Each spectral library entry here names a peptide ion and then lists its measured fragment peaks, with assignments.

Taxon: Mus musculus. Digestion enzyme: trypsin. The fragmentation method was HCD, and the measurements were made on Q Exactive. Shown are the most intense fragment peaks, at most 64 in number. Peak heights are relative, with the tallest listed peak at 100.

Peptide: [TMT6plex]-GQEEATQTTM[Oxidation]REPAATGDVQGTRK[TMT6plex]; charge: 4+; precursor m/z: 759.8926
[158.117, 5] | [188.160, 3] | [230.170, 35] <intact tag> | [241.129, 3] | [287.192, 3] <b1+> | [376.276, 13] <y1+> |
[392.236, 3] | [392.732, 3] | [409.756, 3] <y5++> | [415.251, 5] <b2+> | [458.788, 3] | [459.290, 100] <y6++> |
[515.351, 3] <y2-NH3+> | [516.297, 3] <a3+> | [544.293, 9] <b3+> | [545.316, 3] <y8++> | [560.316, 5] | [572.317, 2] <y14+++> |
[591.327, 11] | [591.995, 4] | [595.838, 3] <y9++> | [620.006, 3] | [631.354, 4] <y10++> | [654.036, 7] |
[666.873, 4] <y11++> | [673.336, 10] <b4+> | [673.418, 14] <y4-NH3+> | [675.367, 3] | [680.855, 3] | [707.857, 6] |
[715.400, 23] <y12++> | [728.632, 3] | [732.885, 4] | [733.135, 5] | [733.386, 7] | [733.634, 6] |
[739.639, 5] | [739.889, 7] | [743.891, 64] <p-CH4SO++++> | [744.141, 91] <p-CH4SO++++ 13C> | [744.392, 79] <p-CH4SO++++ 13C2> | [745.373, 3] |
[756.136, 3] | [762.456, 3] | [767.747, 3] | [770.916, 4] <y13-H2O++> | [772.378, 5] | [779.926, 2] <y13++> |
[845.422, 6] <b6+> | [856.929, 3] | [872.434, 10] | [915.465, 5] | [925.466, 3] | [933.469, 6] |
[938.805, 5] | [939.143, 11] | [955.470, 4] <b7-H2O+> | [961.814, 3] | [973.473, 6] <b7+> | [992.998, 3] |
[1006.973, 3] | [1019.478, 3] | [1028.492, 31] | [1060.990, 4]
Confidence: near certain, 99%

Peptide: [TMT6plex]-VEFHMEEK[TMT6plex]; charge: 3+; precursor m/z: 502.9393
[102.056, 2] <E immonium> | [104.053, 7] <M immonium> | [110.072, 100] <H immonium> | [111.069, 2] | [120.081, 6] <F immonium> | [158.118, 2] |
[173.150, 1] | [175.119, 4] | [176.160, 1] | [186.153, 2] | [188.074, 2] | [188.128, 1] |
[193.109, 3] | [230.170, 29] <intact tag> | [233.095, 3] <ME-CO internal> | [243.173, 1] | [257.139, 2] <FH-CO internal> | [260.150, 1] |
[261.090, 1] <ME internal> | [268.108, 2] | [269.106, 2] <HM internal> | [285.134, 4] <FH internal> | [301.244, 8] <a1+> | [329.239, 13] <b1+> |
[349.713, 1] | [350.240, 1] | [357.710, 20] | [364.237, 2] | [371.708, 9] <b4++> | [376.276, 18] <y1+> |
[382.876, 2] | [400.886, 8] | [418.897, 6] | [430.286, 8] <a2+> | [451.734, 1] <y5++> | [452.235, 2] |
[457.279, 1] | [458.281, 53] <b2+> | [487.308, 4] <y2-H2O+> | [505.318, 17] <y2+> | [575.347, 1] | [577.355, 16] <a3+> |
[587.279, 1] | [604.349, 1] | [605.349, 48] <b3+> | [616.350, 6] <y3-H2O+> | [634.361, 17] <y3+> | [714.414, 4] <a4+> |
[742.409, 4] <b4+> | [765.401, 11] <y4+>
Confidence: near certain, 99%